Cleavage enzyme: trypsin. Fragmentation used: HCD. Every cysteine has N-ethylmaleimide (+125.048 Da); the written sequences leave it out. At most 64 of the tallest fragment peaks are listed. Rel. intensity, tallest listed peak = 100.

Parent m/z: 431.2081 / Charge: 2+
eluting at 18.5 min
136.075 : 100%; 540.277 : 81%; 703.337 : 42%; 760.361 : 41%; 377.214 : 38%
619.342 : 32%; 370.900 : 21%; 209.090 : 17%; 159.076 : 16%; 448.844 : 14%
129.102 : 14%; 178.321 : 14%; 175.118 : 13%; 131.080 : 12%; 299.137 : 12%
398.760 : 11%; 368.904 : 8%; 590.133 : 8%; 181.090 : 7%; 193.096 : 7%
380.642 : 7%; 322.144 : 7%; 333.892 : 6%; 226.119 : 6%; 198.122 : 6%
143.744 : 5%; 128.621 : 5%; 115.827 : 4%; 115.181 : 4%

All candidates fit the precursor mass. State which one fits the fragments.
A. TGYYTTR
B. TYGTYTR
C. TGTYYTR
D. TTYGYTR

Candidate A.

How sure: 99%
Fragment assignments: 131.08 a2; 136.08 imm Y; 159.08 b2; 175.12 y1; 322.14 b3; 377.21 y3; 540.28 y4; 703.34 y5; 760.36 y6